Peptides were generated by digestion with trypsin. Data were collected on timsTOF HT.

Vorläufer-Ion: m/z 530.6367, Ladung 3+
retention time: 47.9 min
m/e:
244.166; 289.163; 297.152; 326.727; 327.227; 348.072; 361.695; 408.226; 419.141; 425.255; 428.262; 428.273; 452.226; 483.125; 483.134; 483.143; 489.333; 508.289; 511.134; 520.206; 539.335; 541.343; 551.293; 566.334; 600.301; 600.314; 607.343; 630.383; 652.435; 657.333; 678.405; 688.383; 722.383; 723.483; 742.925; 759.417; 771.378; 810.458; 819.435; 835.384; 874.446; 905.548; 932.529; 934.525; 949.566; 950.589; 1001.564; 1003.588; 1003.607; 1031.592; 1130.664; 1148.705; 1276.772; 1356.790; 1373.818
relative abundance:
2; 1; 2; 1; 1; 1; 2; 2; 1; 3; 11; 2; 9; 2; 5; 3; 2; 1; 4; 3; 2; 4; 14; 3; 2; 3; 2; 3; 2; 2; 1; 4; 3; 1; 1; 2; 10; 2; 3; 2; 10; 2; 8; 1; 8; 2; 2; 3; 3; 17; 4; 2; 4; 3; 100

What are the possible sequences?
1. SEPQAKPEAPLVVPK | firm

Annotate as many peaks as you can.
y(2) at 244.166, y(6) at 652.435, y(6)(2+) at 326.727, y(7) at 723.483, y(9) at 949.566, y(10)(2+) at 539.335, y(11) at 1148.705, y(12) at 1276.772, y(13) at 1373.818, b(14)(2+) at 722.383, y(9)-NH3 at 932.529, y(11)-NH3(2+) at 566.334, y(12)-NH3(2+) at 630.383, y(13)-NH3 at 1356.790, y(13)-H2O(2+) at 678.405, y(14)-H2O(2+) at 742.925, internal PQAK at 425.255, internal PEAPLV at 607.343
Likely interfering peptide: SVDAM[+15.9949]IPVGR, charge 2, m/z 530.78; its peaks: y(4) at 428.262, b(5) at 520.206, y(5) at 541.343, y(6) at 688.383, y(7) at 759.417, y(8) at 874.446